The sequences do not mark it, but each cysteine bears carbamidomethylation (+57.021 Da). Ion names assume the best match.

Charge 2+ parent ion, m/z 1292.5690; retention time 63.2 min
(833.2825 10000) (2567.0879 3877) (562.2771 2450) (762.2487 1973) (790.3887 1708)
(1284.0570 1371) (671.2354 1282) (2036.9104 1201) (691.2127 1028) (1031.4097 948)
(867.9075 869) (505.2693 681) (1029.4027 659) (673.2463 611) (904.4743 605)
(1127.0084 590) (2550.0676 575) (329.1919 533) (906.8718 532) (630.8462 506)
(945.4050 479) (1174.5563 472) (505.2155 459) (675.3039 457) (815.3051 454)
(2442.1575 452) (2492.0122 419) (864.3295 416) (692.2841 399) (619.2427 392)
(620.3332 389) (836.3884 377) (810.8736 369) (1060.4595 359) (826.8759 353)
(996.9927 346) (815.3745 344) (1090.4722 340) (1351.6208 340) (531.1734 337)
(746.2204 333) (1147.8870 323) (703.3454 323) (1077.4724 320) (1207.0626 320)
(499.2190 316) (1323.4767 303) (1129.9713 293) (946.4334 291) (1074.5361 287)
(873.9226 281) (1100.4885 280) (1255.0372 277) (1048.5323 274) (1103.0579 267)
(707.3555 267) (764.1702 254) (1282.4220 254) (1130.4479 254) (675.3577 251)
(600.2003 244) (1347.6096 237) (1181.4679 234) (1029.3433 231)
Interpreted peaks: y6 at 562.2771 | y7 +L at 675.3577 | y8 +D at 790.3887 | y17++ at 867.9075 | y20 +CAA at 2036.9104 | y16-NH3++ at 810.8736 | b6-NH3 at 691.2127 | b7-NH3 at 762.2487 | b8-NH3 at 833.2825 | b10-NH3 at 1029.4027 | b11-NH3 at 1130.4479 | parent-NH3++ at 1284.0570
Leading candidate: CATTNCAAPVTSESCALDLGSAEAK
ID confidence: 90%
Modifications: only the fixed ones | Theoretical neutral mass: 2583.1251 Da | Precursor mass error: -0.6 ppm | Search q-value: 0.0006 | Organism: Escherichia coli | Measured neutral mass: 2583.123 Da

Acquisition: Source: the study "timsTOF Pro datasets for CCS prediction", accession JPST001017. The biological source of the sample is Escherichia coli. Conditions of this sample: run type: fraction series; extract: tryptic digest, SCX StageTip fractionation; fraction: SCX fraction 1. The sample was digested using trypsin. Instrument for these spectra: timsTOF Pro.